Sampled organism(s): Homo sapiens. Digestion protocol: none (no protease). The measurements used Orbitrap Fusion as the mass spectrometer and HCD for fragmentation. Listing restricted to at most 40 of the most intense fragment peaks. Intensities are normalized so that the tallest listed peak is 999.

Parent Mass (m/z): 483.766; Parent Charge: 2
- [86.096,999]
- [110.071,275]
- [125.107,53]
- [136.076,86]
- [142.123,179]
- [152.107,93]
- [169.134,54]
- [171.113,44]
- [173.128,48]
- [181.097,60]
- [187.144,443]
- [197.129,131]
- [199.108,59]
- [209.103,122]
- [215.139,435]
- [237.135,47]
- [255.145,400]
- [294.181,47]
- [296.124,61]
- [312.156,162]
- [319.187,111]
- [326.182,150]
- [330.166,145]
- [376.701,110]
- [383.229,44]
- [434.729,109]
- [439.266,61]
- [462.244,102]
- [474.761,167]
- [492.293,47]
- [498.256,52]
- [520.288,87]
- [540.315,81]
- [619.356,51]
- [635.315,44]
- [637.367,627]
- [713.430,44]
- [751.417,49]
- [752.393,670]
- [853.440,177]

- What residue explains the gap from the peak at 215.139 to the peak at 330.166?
  A gap of 115.027 fits aspartate (D), residue mass 115.027.

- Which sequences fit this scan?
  {"LTDPTLAHV": "99%"}

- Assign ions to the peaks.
  * 86.10 = imm. L/I
* 752.39 = y7
* 637.37 = y6
* 187.14 = a2
* 215.14 = b2
* 255.15 = y2
* 110.07 = imm. H
* 853.44 = y8
* 474.76 = parent-H2O 2+
* 312.16 = b3-H2O
* 326.18 = y3
* 330.17 = b3
* 197.13 = b2-H2O
* 209.10 = int(AH)
* 319.19 = y6 2+
* 376.70 = y7 2+
* 520.29 = int(PTLAH)
* 540.32 = y5
* 439.27 = y4
* 181.10 = int(PT-H2O)
* 199.11 = int(PT)
* 619.36 = y6-H2O
* 237.14 = y2-H2O
* 171.11 = int(PT-CO)
* 383.23 = int(PTLA)